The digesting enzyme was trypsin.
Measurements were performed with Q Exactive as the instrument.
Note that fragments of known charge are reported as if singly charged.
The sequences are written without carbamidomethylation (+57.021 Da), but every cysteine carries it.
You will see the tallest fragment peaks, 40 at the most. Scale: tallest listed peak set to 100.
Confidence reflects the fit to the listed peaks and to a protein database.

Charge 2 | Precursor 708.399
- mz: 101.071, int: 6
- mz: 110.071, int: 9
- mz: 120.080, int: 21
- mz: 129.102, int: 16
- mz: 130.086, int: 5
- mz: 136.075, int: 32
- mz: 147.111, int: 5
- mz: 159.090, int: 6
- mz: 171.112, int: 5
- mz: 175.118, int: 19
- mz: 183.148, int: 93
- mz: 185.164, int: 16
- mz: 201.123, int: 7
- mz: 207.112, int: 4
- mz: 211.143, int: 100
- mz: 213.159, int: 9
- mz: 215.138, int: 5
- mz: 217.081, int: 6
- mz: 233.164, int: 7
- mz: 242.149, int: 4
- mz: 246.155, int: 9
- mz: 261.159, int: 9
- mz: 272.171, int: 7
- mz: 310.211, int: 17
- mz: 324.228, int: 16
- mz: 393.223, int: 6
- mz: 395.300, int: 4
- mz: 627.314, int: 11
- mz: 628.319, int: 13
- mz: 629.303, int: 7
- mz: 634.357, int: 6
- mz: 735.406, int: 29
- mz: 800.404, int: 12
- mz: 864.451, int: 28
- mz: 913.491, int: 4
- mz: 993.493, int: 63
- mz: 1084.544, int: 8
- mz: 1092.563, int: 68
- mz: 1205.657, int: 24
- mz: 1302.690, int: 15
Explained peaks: {"imm. Q": 101.07, "imm. F": 120.08, "y1": 175.12, "a2": 183.15, "IV-CO internal": 185.16, "b2": 211.14, "IV internal": 213.16, "LF-CO internal": 233.16, "QL internal": 242.15, "y2": 246.16, "LF internal": 261.16, "PIV internal": 310.21, "b3": 324.23, "y3": 393.22, "y5": 634.36, "y6": 735.41, "y7": 864.45, "y8": 993.49, "y9": 1092.56, "y10": 1205.66, "y11": 1302.69}
Proposed peptide: IPIVEETQLFAR
Estimated probability: 0.50
Other contenders: LPIVEETQLFAR (0.50)
These differ only by I and L, which have the same mass.